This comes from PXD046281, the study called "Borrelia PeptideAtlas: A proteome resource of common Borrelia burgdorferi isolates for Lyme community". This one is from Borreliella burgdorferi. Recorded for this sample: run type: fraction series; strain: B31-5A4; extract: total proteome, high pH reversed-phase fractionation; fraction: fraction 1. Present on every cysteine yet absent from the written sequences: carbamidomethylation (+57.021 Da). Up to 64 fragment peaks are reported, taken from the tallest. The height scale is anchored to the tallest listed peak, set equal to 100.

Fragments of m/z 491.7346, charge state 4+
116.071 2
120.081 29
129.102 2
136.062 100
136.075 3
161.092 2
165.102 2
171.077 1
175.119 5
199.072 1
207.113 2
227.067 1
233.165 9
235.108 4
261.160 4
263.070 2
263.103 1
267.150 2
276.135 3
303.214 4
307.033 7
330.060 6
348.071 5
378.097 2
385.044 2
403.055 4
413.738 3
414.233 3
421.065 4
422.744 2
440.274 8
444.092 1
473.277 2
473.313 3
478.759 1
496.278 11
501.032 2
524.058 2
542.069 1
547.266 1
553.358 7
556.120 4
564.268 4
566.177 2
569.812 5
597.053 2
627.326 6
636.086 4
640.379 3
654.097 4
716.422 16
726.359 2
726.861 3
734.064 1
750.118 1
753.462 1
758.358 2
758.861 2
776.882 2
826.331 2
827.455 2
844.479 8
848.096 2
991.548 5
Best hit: IFSTDM[Oxidation]DFFQYLHKR
How sure: probable
Modified residues: oxidation on M6
Elemental formula: C91H130N22O25S
Theoretical neutral mass: 1962.9298 Da
Measured neutral mass: 1962.909 Da
Residues the ladder does not order: I1-F2, S3-T4
Marked peaks:
120.081	imm F
136.075	imm Y
175.119	y1
233.165	a2
261.160	b2
303.214	y2
378.097	DM[Oxidation]D internal
414.233	y6-NH3++
422.744	y6++
440.274	y3
496.278	y7++
553.358	y4
564.268	b5
569.812	y8++
627.326	y9++
716.422	y5
726.359	y11-CH4SO++
726.861	y11-CH4SO++ isotope
758.358	y11++
758.861	y11++ isotope
826.331	b7
827.455	y6-NH3
844.479	y6
991.548	y7